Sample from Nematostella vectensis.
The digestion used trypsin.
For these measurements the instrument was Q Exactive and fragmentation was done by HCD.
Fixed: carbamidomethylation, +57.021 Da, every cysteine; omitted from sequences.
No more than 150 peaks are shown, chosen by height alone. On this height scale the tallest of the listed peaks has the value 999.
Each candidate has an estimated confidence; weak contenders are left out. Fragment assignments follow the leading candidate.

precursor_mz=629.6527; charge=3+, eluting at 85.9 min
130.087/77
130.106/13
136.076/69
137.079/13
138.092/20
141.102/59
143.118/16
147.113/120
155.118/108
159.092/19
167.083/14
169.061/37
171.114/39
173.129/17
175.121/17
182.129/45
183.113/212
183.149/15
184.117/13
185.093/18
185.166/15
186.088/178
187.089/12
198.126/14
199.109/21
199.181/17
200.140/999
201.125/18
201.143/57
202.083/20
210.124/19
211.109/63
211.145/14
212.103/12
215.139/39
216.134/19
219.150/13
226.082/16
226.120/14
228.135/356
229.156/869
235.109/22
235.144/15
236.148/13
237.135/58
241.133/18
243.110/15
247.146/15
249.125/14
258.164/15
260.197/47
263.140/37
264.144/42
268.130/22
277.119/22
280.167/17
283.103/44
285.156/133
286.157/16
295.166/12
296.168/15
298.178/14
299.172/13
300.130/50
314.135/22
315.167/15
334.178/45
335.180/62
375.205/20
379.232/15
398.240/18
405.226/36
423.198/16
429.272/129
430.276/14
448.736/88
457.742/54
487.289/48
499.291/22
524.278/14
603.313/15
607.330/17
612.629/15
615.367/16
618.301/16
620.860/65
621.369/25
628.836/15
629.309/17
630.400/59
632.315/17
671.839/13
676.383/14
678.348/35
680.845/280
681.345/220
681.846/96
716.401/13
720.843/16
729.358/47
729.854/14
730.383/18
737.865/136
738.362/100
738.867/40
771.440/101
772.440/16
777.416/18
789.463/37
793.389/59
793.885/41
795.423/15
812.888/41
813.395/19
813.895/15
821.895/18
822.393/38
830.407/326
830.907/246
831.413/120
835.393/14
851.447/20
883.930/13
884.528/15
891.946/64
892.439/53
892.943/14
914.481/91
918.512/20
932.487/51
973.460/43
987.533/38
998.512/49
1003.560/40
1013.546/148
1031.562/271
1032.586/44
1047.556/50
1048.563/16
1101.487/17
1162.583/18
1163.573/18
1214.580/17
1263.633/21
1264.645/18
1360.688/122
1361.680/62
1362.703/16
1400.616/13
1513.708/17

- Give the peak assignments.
    147.113 y1+
  260.197 y2+
  676.383 y5+
  789.463 y6+
  918.512 y7+
  1047.556 y8+
  524.278 y8++
  1162.583 y9+
  1263.633 y10+
  632.315 y10++
  1360.688 y11+
  680.845 y11++
  737.865 y12++
  830.407 y14++
  228.135 b2+
  285.156 b3+
  130.087 y1-NH3+
  671.839 y11-H2O++
  729.358 y12-NH3++
  793.389 y13-NH3++
  821.895 y14-NH3++
  210.124 b2-H2O+
  211.109 b2-NH3+
  268.130 b3-NH3+
  200.140 a2+
  143.118 internal-LG-CO
  171.114 internal-LG
  186.088 internal-GQ
  199.109 internal-PT
  212.103 internal-NP
  243.110 internal-QN
  299.172 internal-LGQ
  300.130 internal-GQN
  314.135 internal-PTD
  201.143 a2+ M+1
  286.157 b3+ M+1
  681.345 y11++ M+1
  681.846 y11++ M+2
  729.854 y12-NH3++ M+1
  738.362 y12++ M+1
  738.867 y12++ M+2
  793.885 y13-NH3++ M+1
  830.907 y14++ M+1
  831.413 y14++ M+2
  1048.563 y8+ M+1
  1264.645 y10+ M+1
  1361.680 y11+ M+1

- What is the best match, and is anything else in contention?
  NLGQNPTDEEIREMIK
Probability correct: 99%

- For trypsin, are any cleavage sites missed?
  Number missed: 1, directly after R12.

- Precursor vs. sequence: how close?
  We calculate m/z 629.6474, so the error is +8.4 ppm.

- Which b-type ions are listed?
  b2 and b3.